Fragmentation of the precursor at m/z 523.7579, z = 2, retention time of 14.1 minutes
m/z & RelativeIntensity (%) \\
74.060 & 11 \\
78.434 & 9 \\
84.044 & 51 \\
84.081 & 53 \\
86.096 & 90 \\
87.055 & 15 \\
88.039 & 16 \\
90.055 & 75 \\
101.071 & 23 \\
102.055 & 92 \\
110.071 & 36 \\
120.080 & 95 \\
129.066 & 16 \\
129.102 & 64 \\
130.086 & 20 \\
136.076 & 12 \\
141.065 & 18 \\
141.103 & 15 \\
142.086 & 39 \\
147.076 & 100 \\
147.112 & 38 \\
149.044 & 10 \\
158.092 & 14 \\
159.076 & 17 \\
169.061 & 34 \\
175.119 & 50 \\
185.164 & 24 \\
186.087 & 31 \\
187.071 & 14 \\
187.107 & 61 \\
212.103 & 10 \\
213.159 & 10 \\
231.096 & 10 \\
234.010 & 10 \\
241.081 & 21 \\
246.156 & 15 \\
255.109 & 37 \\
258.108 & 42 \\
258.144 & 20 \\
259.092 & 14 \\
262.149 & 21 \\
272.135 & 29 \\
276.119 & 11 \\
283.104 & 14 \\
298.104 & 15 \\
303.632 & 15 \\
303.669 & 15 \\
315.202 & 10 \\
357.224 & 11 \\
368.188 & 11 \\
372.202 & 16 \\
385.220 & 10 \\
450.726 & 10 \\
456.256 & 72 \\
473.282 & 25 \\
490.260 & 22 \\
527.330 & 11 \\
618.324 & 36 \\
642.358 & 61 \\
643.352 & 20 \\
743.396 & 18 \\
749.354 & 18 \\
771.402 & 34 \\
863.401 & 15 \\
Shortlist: {"DRIAK[+58.0055]EEGA": 0.75}
Assignments: imm E-H2O = 84.044, imm L/I = 86.096, a1 = 88.039, y1 = 90.055, imm E = 102.055, y2-H2O = 129.066, y2 = 147.076, b2-NH3 = 255.109, y3-H2O = 258.108, b2 = 272.135, y3 = 276.119, a3 = 357.224, b3-NH3 = 368.188, b3 = 385.220, b7 2+ = 450.726, b4 = 456.256, int. RIAK[+58.0055] = 527.330, b5 = 642.358, b6 = 771.402

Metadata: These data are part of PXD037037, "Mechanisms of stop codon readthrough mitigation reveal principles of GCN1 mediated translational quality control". Species listed for the study: Caenorhabditis elegans and Homo sapiens. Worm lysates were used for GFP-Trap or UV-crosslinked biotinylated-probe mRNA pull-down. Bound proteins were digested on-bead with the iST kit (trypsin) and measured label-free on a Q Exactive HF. The protease used was trypsin. Precursors were fragmented using HCD; instrument: Q Exactive HF.